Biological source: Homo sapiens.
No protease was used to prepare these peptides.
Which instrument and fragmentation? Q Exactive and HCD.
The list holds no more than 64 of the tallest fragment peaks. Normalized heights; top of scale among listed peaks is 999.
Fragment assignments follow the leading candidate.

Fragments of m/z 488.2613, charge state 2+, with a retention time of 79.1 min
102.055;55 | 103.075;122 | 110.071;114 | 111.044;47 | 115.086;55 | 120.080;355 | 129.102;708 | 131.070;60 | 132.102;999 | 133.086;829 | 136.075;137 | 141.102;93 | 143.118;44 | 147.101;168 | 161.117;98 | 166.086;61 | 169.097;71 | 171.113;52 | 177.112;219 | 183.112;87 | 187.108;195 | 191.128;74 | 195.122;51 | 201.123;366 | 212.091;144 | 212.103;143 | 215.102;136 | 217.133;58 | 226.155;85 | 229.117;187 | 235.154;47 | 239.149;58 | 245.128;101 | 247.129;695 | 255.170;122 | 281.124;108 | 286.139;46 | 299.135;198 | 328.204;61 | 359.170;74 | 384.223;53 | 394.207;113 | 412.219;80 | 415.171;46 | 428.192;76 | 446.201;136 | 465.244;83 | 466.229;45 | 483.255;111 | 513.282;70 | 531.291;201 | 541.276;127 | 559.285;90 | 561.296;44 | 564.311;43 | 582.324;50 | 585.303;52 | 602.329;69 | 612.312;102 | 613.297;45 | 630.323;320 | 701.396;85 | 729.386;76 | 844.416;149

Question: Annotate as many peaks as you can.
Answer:
- 132.102: y1
- 247.129: y2
- 245.128: b2
- 359.170: b3
- 446.201: b4
- 559.285: b5
- 630.323: b6
- 729.386: b7
- 844.416: b8
- 229.117: y2-H2O
- 428.192: b4-H2O
- 541.276: b5-H2O
- 612.312: b6-H2O
- 613.297: b6-NH3
- 217.133: a2
- 531.291: a5
- 602.329: a6
- 701.396: a7
- 281.124: int PNS-H2O
- 286.139: int AVD
- 299.135: int PNS
- 412.219: int PNSI
- 483.255: int PNSIA
- 582.324: int PNSIAV
- 120.080: imm F

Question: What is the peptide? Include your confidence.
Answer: FPNSIAVDL
Conf.: 0.99
Alternative assignments: -